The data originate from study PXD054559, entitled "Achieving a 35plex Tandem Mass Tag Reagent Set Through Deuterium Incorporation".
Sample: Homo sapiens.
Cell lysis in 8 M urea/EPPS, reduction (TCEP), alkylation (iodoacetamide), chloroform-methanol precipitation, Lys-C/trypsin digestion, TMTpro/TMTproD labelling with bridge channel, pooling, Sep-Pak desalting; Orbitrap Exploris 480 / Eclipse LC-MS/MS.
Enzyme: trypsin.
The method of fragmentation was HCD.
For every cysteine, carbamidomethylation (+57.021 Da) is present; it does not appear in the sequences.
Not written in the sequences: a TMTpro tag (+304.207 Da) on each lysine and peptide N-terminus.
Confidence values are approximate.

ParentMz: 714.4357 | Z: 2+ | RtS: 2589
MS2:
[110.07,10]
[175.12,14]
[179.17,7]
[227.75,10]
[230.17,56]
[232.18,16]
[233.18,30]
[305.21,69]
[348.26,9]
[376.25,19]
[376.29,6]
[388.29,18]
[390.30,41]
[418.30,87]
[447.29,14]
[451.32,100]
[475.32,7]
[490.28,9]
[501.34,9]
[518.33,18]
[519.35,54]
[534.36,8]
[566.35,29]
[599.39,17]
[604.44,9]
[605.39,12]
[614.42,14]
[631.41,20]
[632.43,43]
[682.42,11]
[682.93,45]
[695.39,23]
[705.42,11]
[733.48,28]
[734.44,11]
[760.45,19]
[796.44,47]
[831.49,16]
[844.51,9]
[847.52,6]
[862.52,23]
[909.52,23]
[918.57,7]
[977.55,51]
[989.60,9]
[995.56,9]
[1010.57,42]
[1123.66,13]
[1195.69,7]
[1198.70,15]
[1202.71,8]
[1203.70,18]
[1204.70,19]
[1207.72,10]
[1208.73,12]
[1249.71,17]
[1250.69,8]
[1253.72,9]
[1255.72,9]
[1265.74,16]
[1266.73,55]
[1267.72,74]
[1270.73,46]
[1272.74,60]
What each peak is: 451.32 y1 +K, 566.35 y2 +D, 695.39 y3 +E, 796.44 y4 +T, 909.52 y5 +L, 1010.57 y6 +T, 418.30 b1 +L, 519.35 b2 +T, 632.43 b3 +L, 733.48 b4 +T, 862.52 b5 +E, 977.55 b6 +D, 501.34 b2-H2O, 614.42 b3-H2O, 844.51 b5-H2O, 390.30 a1, 604.44 a3, 705.42 prec-H2O++, 305.21 intact tag
Assignment: LTLTEDK
Assignment confidence: confident, 99%
Runners-up: none
Mods: only the fixed ones; Bonds covered: 6 of 6; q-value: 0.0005; Neutral mass: 1426.857 Da; Residues whose order the peaks leave open: none